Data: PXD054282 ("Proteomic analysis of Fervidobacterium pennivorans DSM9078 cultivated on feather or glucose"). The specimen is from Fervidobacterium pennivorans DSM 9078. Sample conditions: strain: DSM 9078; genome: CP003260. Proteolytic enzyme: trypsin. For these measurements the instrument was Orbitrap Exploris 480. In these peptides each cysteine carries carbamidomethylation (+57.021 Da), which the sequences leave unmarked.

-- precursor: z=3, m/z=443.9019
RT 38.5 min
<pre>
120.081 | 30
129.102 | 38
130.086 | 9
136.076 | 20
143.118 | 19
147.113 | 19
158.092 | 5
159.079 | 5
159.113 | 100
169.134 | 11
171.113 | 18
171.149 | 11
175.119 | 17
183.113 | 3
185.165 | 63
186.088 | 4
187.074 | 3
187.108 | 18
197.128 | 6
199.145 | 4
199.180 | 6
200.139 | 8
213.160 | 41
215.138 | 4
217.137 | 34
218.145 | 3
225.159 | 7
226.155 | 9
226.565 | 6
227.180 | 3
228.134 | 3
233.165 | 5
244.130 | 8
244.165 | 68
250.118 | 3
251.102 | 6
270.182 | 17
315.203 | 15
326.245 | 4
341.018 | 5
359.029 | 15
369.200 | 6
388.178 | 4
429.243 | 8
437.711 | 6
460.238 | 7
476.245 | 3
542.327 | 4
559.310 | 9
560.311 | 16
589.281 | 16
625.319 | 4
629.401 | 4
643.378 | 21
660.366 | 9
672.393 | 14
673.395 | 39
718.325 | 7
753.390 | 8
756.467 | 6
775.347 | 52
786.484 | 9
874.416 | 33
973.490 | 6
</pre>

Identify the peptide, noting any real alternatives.
SVGLVVGEGYGHR (near certain)

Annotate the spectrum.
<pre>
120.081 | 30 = ?
129.102 | 38 = ?
130.086 | 9 = ?
136.076 | 20 = Imm-Y
143.118 | 19 = ?
147.113 | 19 = ?
158.092 | 5 = y1-NH3
159.079 | 5 = ?
159.113 | 100 = a2
169.134 | 11 = ?
171.113 | 18 = ?
171.149 | 11 = ?
175.119 | 17 = y1
183.113 | 3 = ?
185.165 | 63 = ?
186.088 | 4 = ?
187.074 | 3 = ?
187.108 | 18 = b2
197.128 | 6 = ?
199.145 | 4 = ?
199.180 | 6 = ?
200.139 | 8 = ?
213.160 | 41 = ?
215.138 | 4 = ?
217.137 | 34 = ?
218.145 | 3 = ?
225.159 | 7 = ?
226.155 | 9 = ?
226.565 | 6 = ?
227.180 | 3 = ?
228.134 | 3 = ?
233.165 | 5 = ?
244.130 | 8 = b3
244.165 | 68 = ?
250.118 | 3 = ?
251.102 | 6 = ?
270.182 | 17 = int. VGL
315.203 | 15 = ?
326.245 | 4 = ?
341.018 | 5 = ?
359.029 | 15 = ?
369.200 | 6 = y3
388.178 | 4 = y7++
429.243 | 8 = ?
437.711 | 6 = y8++
460.238 | 7 = ?
476.245 | 3 = ?
542.327 | 4 = ?
559.310 | 9 = ?
560.311 | 16 = ?
589.281 | 16 = y5
625.319 | 4 = ?
629.401 | 4 = ?
643.378 | 21 = ?
660.366 | 9 = ?
672.393 | 14 = ?
673.395 | 39 = ?
718.325 | 7 = y6
753.390 | 8 = ?
756.467 | 6 = ?
775.347 | 52 = y7
786.484 | 9 = ?
874.416 | 33 = y8
973.490 | 6 = y9
</pre>
Probable second peptide in the scan: VLIVTDPK (2+, m/z 442.78): y1 147.11, b2 213.16, y2 244.17, b3 326.25, y4 460.24, y5 559.31, y6 672.39